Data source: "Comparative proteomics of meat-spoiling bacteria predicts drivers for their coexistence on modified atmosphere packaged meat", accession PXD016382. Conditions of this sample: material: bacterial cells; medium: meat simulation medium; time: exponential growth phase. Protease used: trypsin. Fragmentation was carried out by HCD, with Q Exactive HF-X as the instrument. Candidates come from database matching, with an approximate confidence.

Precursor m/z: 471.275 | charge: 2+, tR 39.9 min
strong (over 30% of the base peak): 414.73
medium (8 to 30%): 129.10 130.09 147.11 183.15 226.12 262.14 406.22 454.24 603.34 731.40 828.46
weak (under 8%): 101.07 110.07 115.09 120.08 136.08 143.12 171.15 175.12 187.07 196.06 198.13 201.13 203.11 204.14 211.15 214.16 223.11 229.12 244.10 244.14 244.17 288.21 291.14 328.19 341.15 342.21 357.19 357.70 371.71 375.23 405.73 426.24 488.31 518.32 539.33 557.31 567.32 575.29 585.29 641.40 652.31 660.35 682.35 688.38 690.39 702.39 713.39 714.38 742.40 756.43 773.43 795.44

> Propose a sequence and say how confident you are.
LPQDIIDK (0.99)

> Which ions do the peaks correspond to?
414.73 is y7(2+) | 828.46 is y7 | 731.40 is y6 | 147.11 is y1 | 603.34 is y5 | 129.10 is y1-H2O | 262.14 is y2 | 454.24 is b4 | 226.12 is int PQ | 183.15 is a2 | 130.09 is y1-NH3 | 406.22 is y7-NH3(2+) | 714.38 is y6-NH3 | 341.15 is int PQD | 567.32 is b5 | 682.35 is int PQDIID | 375.23 is y3 | 211.15 is b2 | 488.31 is y4 | 101.07 is imm(Q) | 229.12 is int DI | 539.33 is a5 | 426.24 is a4 | 201.13 is int DI-CO | 198.13 is int PQ-CO | 713.39 is y6-H2O | 244.14 is y2-H2O | 405.73 is y7-H2O(2+) | 244.10 is int QD | 342.21 is int DII | 795.44 is b7

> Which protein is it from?
Acyl-ACP thioesterase (C122C_1508, A0A9Q3XSI2, Leuconostoc gasicomitatum), residues 122 to 129.

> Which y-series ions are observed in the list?
y1, y2, y3, y4, y5, y6 and y7.

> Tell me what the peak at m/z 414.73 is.
The peak at m/z 414.73 is the ion y7(2+), which here means the last 7 residues (PQDIIDK), charge 2+.